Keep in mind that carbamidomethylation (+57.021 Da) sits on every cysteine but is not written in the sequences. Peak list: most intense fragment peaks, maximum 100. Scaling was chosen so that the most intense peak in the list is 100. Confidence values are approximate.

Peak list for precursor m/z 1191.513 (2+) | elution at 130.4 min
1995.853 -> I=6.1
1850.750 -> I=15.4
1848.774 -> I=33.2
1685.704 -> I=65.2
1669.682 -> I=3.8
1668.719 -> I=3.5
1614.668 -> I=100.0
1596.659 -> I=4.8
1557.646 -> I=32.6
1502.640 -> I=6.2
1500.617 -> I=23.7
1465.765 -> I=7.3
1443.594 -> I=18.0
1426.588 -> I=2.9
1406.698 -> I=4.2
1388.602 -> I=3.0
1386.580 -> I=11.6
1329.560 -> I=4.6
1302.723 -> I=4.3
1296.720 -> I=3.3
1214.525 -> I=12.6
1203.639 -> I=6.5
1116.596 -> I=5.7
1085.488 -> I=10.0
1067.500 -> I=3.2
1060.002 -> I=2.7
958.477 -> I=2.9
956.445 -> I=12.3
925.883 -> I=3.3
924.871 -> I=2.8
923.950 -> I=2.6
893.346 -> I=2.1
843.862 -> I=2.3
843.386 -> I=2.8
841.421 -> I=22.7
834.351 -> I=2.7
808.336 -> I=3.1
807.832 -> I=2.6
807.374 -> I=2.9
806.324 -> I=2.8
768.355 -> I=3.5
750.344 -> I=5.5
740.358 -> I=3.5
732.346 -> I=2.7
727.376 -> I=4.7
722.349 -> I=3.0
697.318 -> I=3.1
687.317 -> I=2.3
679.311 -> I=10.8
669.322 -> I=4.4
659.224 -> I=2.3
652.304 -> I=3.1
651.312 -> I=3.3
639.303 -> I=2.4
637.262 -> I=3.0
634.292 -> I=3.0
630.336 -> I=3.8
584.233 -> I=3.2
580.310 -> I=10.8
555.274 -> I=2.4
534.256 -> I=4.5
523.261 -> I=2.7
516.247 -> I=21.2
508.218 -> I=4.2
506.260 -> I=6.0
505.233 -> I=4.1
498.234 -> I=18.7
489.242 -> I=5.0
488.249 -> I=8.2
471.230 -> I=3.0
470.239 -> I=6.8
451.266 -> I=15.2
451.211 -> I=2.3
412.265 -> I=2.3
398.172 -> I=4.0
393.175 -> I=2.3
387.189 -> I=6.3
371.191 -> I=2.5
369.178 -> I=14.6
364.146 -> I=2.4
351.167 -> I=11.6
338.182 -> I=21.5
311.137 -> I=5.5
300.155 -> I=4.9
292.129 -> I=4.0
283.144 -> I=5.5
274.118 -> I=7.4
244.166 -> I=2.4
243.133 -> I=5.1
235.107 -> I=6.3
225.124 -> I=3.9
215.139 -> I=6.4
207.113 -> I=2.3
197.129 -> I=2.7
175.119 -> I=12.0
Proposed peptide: ELGSFYAGGGGGDEEDNFEIYR (99%)
PTMs: none
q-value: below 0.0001
Measured neutral mass: 2381.011 Da
Order not fixed by the main ion series: E1-L2
Ion assignments: y15 = 1614.668, y16 = 1685.704, y17 = 1848.774, y14 = 1557.646, y13 = 1500.617, y6 = 841.421, y2 = 338.182, b5-H2O = 516.247, y12 = 1443.594, y3 = 451.266, b4-H2O = 369.178, y9 = 1214.525, y7 = 956.445, y1 = 175.119, y11 = 1386.580, b6-H2O = 679.311, y4 = 580.310, y8 = 1085.488, int GSF-H2O = 274.118, a2 = 215.139, int SF = 235.107, b4 = 387.189, y18 = 1995.853, a5 = 506.260, int FY-CO = 283.144, int FY = 311.137, b7-H2O = 750.344, b2 = 243.133, b3 = 300.155, y15-H2O = 1596.659, y5 = 727.376, y10 = 1329.560, b5 = 534.256, a6 = 669.322, int GSF = 292.129, int SFY = 398.172, b2-H2O = 225.124, a7 = 740.358, b7 = 768.355, b6 = 697.318, y15(2+) isotope = 808.336, b15 = 1426.588, b8-H2O = 807.374, y16-H2O(2+) = 834.351, y15(2+) = 807.832, int SF-CO = 207.113

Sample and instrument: organism=Aquifex aeolicus. Shotgun proteomic profiling of the chemolithoautotrophic hyperthermophile Aquifex aeolicus grown on hydrogen, thiosulfate and CO2, to check which carbon fixation enzymes (reverse TCA cycle, putative Wood-Ljungdahl-like pathway) are produced. These two runs are duplicate total-protein extracts prepared with the S-Trap method; there is no experimental contrast. Proteins were cut into peptides with trypsin. Instrument = Q Exactive; fragmentation = HCD.